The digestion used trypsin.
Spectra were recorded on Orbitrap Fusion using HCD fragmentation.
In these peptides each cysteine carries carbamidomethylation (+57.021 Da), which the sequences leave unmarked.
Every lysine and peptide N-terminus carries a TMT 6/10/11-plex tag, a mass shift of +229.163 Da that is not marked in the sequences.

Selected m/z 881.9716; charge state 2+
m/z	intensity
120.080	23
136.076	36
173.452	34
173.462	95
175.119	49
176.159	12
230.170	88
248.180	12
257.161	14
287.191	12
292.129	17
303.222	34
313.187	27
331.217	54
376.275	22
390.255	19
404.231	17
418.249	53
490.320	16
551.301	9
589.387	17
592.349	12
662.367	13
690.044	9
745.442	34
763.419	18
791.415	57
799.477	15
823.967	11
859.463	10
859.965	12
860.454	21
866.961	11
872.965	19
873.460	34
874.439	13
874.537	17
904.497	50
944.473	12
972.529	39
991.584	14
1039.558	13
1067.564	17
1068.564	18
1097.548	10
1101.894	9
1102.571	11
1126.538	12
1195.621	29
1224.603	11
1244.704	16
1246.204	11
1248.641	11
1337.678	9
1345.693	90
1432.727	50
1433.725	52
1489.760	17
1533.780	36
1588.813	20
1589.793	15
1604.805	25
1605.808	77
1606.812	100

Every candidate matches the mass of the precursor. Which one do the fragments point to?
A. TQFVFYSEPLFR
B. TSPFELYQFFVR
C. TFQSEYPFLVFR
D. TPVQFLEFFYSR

The answer is B. Matched b and y ions: 5 for A, 14 for B, 4 for C and 4 for D.

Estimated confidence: 0.99
Annotated peaks: 120.080 (immonium F) | 136.076 (immonium Y) | 175.119 (y1) | 230.170 (whole tag) | 257.161 (y2-NH3) | 292.129 (int(YQ)) | 303.222 (a1) | 331.217 (b1) | 390.255 (a2) | 404.231 (y3-NH3) | 418.249 (b2) | 662.367 (b4) | 763.419 (a5) | 791.415 (b5) | 872.965 (parent-H2O++) | 873.460 (parent-NH3++) | 904.497 (b6) | 972.529 (y7) | 1067.564 (b7) | 1068.564 (b7 isotope) | 1195.621 (b8) | 1248.641 (y9) | 1345.693 (y10) | 1432.727 (y11) | 1433.725 (y11 isotope) | 1489.760 (b10) | 1588.813 (b11)